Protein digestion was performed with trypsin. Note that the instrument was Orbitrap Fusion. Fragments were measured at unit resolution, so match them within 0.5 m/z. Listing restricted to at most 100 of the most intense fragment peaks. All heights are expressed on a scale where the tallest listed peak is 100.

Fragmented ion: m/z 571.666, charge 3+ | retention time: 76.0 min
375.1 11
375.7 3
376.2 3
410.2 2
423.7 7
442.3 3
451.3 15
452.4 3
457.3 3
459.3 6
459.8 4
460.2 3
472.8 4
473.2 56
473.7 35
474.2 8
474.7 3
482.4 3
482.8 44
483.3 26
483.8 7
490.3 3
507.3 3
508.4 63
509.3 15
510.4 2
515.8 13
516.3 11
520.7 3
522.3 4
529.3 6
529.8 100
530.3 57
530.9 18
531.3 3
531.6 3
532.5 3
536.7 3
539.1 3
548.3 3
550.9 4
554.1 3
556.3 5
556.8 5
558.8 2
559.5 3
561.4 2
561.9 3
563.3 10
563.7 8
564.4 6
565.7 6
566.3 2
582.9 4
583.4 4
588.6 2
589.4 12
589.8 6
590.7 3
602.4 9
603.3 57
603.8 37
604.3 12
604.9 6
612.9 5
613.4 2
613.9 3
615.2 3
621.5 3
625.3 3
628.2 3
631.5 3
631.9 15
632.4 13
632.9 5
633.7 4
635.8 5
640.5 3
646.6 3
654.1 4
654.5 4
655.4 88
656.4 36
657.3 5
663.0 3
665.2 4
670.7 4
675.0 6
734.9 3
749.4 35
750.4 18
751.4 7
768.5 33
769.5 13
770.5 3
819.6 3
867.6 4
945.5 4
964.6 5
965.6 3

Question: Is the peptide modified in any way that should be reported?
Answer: Yes, the peptide has a TMTpro tag on the N-terminus, carbamidomethylation on C2 and a TMTpro tag on K9.

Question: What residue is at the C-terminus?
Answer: K (lysine).

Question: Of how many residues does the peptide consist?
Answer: Residues: 9.

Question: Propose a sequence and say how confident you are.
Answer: (tmtpro)-HC(cam)FPVIFGK(tmtpro) (99%)

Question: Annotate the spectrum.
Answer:
451.3	y1 +K(tmtpro)
508.4	y2 +G
655.4	y3 +F
768.5	y4 +I
867.6	y5 +V
964.6	y6 +P
482.8	y6^2+
442.3	b1 +(tmtpro)-H
602.4	b2 +C(cam)
749.4	b3 +F
375.1	b3^2+
945.5	b5 +PV
473.2	b5^2+
529.8	b6^2+ +I
603.3	b7^2+ +F
631.9	b8^2+ +G
452.4	y1 iso1
509.3	y2 iso1
656.4	y3 iso1
750.4	b3 iso1
769.5	y4 iso1
965.6	y6 iso1

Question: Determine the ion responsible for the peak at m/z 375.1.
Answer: Identity of m/z 375.1: b3^2+ - the first 3 residues (HCF), charge 2+.

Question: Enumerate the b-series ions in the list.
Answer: b1, b2, b3, b5, b6, b7 and b8.

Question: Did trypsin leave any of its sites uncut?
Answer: Count: 0.

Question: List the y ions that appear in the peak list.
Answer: y1, y2, y3, y4, y5 and y6.